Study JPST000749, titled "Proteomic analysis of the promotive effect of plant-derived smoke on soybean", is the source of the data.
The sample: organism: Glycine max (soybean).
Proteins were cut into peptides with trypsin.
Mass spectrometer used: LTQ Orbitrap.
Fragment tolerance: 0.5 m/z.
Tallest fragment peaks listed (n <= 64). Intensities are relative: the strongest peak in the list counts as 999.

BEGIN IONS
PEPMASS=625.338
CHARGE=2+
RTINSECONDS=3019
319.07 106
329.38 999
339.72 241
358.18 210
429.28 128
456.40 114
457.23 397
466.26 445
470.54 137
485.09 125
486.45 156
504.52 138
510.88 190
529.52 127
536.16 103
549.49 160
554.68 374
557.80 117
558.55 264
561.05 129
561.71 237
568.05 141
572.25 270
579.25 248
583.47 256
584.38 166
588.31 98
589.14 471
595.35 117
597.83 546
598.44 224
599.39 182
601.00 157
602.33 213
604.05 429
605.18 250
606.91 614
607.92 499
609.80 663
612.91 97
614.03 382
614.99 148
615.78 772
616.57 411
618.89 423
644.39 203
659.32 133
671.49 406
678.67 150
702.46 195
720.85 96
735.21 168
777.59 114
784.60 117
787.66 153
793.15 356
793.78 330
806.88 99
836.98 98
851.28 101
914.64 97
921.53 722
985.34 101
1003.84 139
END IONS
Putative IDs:
#1 [-17.0265]-QFVVDVLHPGR [secure, 98%]
Modifications: cyclisation to pyroglutamate on the N-terminus | Formula: C58H88N16O15 | Calculated mass: 1248.6615 Da | Explained intensity: 28% | Bonds covered: 6 of 10 | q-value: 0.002 | Neutral mass: 1248.661 Da | Residues the ladder does not order: Q1-V3, P9-R11
Fragment ions:
- 329.38: y3
- 921.53: b8
- 466.26: y4
- 671.49: b6
- 457.23: b4
- 793.15: y7
- 572.25: b5
- 579.25: y5
- 339.72: y6^2+
- 358.18: b3
- 429.28: a4
- 784.60: b7